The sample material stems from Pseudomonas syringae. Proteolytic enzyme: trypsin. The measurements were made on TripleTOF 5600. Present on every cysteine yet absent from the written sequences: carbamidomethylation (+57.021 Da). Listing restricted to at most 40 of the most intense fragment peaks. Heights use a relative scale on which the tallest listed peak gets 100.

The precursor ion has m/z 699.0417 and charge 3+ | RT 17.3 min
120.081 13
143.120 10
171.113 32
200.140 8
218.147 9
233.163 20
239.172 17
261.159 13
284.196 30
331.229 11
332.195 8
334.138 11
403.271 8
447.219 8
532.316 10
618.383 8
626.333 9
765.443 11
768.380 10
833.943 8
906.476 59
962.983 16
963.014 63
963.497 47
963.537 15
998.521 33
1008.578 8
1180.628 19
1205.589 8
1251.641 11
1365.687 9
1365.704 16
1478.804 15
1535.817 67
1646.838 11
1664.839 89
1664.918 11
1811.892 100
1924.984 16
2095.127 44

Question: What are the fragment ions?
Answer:
* 120.081 = Imm-F
* 143.120 = a2+
* 171.113 = b2+
* 200.140 = y2-H2O+
* 218.147 = y2+
* 233.163 = int(LF-CO)
* 261.159 = int(LF)
* 284.196 = b3+
* 331.229 = y3+
* 332.195 = int(ALF)
* 334.138 = int(FEG)
* 447.219 = int(LFEG)
* 618.383 = y6+
* 626.333 = y12++
* 765.443 = y7+
* 906.476 = y17++
* 963.014 = y18++
* 998.521 = y19++
* 1008.578 = y9+
* 1180.628 = y11+
* 1251.641 = y12+
* 1365.704 = y13+
* 1478.804 = y14+
* 1535.817 = y15+
* 1646.838 = y16-H2O+
* 1664.839 = y16+
* 1811.892 = y17+
* 1924.984 = y18+

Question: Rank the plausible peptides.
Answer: VALFEGINAGDKDFSSLIAK (confident, 99%)

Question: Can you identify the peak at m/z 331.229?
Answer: The ion y3+ accounts for m/z 331.229: the last 3 residues (IAK), charge 1+.

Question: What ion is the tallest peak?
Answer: m/z 1811.892 = y17+; the last 17 residues (FEGINAGDKDFSSLIAK), charge 1+.